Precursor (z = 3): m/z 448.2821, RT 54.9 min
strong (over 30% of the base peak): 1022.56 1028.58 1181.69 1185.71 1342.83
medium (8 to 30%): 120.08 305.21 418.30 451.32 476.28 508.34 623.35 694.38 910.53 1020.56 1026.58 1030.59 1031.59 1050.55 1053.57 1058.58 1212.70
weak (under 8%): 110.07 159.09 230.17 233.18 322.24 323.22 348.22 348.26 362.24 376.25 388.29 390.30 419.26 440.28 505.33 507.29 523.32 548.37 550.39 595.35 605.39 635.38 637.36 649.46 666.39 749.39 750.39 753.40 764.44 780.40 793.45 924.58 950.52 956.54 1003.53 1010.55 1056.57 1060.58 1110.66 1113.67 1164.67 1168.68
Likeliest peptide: (+304.21)-GNFAVVK(+304.21)
Probability: 90%
Not ruled out: none
PTMs: a TMTpro tag on the N-terminus and a TMTpro tag on K7
Mass error: -1.6 ppm
Explained intensity: 21%
Bonds covered: 6 of 6
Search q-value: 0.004
Order taken from the database: none
Peak labels:
- immonium F, 120.08
- cleaved tag, 305.21
- b1, 362.24
- y1, 451.32
- b2, 476.28
- y2, 550.39
- a3, 595.35
- b3, 623.35
- y3, 649.46
- a4, 666.39
- b4, 694.38
- b5, 793.45
- p, 1342.83

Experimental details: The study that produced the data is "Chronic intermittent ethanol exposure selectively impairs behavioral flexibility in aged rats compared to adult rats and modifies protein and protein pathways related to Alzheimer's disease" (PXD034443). The biological source of the sample is Rattus norvegicus. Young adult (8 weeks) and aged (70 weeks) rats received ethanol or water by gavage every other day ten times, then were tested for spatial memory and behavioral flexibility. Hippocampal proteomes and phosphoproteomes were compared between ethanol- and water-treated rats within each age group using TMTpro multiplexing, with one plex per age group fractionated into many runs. Sample conditions: material: hippocampus; time: aged (70 weeks old at start); tmt mix: ethanol gavage and water gavage rats; fraction: 5. Proteolytic enzyme: trypsin. Tandem mass spectra were obtained on Q Exactive HF.